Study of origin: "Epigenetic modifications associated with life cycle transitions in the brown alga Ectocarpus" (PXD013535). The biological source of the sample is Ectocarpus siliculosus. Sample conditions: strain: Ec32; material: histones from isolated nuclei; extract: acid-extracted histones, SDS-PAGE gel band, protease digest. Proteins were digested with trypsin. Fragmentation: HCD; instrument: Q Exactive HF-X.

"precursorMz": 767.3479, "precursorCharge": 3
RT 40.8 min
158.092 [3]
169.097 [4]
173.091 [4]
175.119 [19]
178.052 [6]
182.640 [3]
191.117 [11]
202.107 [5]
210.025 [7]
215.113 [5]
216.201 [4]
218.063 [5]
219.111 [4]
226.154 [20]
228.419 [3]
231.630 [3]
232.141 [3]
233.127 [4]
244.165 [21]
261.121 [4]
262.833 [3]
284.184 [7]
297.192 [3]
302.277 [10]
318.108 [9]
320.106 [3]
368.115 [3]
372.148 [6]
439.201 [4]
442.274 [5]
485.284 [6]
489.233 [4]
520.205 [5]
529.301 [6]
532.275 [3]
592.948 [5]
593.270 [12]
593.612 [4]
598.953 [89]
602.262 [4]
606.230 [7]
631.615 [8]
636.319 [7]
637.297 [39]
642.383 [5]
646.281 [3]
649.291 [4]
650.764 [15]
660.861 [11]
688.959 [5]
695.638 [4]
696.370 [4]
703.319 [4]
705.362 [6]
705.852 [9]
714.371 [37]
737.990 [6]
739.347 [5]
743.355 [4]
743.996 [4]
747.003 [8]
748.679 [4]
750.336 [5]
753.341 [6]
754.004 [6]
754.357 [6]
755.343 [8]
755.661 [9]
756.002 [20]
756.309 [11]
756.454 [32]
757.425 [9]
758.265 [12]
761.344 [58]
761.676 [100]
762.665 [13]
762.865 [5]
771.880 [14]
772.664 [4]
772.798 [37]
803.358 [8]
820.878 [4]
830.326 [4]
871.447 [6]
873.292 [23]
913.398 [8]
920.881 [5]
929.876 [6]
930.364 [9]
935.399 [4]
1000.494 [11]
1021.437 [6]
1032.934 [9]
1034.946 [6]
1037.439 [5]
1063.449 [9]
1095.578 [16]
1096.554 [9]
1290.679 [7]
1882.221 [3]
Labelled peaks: 158.092 [y(1)-NH3]; 175.119 [y(1)]; 191.117 [a(2)]; 215.113 [y(2)-NH3]; 219.111 [b(2)]; 232.141 [y(2)]; 368.115 [internal-DDH]; 442.274 [y(4)]; 529.301 [y(5)]; 636.319 [y(11)++]; 642.383 [y(6)]; 650.764 [b(11)++]; 705.362 [y(12)-H2O++]; 705.852 [y(12)-NH3++]; 714.371 [y(12)++]; 758.265 [b(7)]; 761.344 [prec-H2O+++]; 761.676 [prec-NH3+++]; 762.865 [y(13)-H2O++]; 771.880 [y(13)++]; 772.798 [b(13)++]; 820.878 [y(14)-NH3++]; 871.447 [y(8)]; 873.292 [b(8)]; 920.881 [b(16)-H2O++]; 929.876 [b(16)++]; 1000.494 [y(9)]; 1032.934 [y(18)-NH3++]; 1034.946 [b(18)++]; 1063.449 [b(19)++]
Proposed peptide: AFGDDHDDRRDEDNLSPLGR
Estimated confidence: 0.99
Alternatives: none close
Modified residues: none; Formula: C93H142N32O37; Intensity explained: 42%; Neutral mass: 2299.022 Da; Stretches of unproven order: A1-F2, G3-D7, R10-D11, P17-L18